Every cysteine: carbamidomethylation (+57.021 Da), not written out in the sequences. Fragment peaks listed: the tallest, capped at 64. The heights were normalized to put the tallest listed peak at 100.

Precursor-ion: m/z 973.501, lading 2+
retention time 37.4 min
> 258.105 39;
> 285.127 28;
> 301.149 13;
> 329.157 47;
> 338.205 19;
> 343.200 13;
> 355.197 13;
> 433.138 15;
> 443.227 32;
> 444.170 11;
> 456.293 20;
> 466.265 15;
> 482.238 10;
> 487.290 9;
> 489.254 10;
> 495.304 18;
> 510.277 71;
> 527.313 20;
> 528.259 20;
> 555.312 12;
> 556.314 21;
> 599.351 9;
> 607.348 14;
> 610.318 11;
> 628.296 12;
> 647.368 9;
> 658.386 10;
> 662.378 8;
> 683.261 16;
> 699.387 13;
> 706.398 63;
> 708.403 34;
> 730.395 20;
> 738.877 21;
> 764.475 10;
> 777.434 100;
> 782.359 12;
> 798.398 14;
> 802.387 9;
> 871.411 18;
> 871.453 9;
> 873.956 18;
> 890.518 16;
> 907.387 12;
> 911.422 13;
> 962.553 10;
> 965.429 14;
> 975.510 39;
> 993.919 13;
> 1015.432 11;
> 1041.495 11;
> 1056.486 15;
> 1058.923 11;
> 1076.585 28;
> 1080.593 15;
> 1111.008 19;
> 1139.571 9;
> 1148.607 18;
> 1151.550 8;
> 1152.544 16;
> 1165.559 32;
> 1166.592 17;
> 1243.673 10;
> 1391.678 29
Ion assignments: y7 777.434, y4 510.277, y6 706.398, internal AGE 258.105, y13 1391.678, y10 1076.585, y16^2+ 873.956, y8 890.518, b11 1056.486, b6 555.312, b12-18 1151.550
Best candidate: AAGELLDEADAIAPVPTHR
Assignment confidence: 0.90
Other possibilities: nothing close
Source protein: Amidophosphoribosyltransferase family protein (CCNA_00873, A0A0H3C5S9); Location: 132-150; Protein's organism: Caulobacter vibrioides; Measured neutral mass: 1944.987 Da

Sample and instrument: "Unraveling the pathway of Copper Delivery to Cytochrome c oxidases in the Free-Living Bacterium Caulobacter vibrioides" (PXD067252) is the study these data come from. This sample is of Caulobacter vibrioides NA1000 origin. Sample conditions: strain: NA1000; material: whole cells. The proteins had been digested by trypsin. MS/MS acquired on timsTOF Pro.